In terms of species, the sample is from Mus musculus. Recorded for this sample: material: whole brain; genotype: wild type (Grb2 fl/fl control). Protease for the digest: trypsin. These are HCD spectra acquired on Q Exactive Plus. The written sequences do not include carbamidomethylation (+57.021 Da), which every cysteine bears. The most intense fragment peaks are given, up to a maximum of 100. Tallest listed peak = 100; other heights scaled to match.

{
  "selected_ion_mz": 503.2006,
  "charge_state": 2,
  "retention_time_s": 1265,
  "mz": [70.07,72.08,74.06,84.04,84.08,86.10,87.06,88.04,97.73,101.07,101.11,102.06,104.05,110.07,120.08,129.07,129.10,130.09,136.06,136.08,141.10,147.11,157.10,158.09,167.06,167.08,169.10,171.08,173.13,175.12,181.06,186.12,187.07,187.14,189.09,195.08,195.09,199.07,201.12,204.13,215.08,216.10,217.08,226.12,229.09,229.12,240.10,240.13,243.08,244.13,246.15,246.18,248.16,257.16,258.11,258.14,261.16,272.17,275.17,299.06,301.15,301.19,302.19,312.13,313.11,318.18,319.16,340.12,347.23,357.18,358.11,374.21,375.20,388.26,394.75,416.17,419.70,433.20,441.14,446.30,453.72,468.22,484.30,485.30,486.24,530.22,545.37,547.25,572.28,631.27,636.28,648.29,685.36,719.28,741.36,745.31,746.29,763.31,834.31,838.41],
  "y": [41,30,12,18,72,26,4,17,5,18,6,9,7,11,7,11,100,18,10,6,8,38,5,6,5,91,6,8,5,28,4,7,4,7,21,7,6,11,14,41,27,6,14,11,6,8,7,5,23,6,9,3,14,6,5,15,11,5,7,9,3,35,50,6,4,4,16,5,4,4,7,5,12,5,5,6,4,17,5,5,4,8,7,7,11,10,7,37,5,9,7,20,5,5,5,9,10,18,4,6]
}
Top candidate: [Gln->pyro-Glu]-QMDTNNDGK, probability 0.99
Modifications: cyclisation to pyroglutamate on the N-terminus | Elemental formula: C38H60N12O18S | Theoretical neutral mass: 1004.3869 Da | Intensity explained: 42% | Cleavages seen: 7 of 8 | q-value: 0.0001 | Observed mass: 1004.387 Da | Order not fixed by the main ion series: Q1-M2
Fragment annotation:
74.06,imm T
84.04,a1
84.08,imm K-17
87.06,imm N
88.04,imm D
101.07,imm Q
101.11,imm K
104.05,imm M
129.10,y1-18
130.09,y1-17
147.11,y1
204.13,y2
215.08,a2
243.08,b2
301.15,y3-18
319.16,y3
358.11,b3
416.17,y4-17
433.20,y4
441.14,b4-18
530.22,y5-17
547.25,y5
631.27,y6-17
648.29,y6
745.31,y7-18
746.29,y7-17
763.31,y7
Looks chimeric with: KGEDSSDDKVVVTK/3 at m/z 502.93, with b2 186.12, y2 248.16, y3 347.23, y4 446.30, y5 545.37, b7 719.28, b8 834.31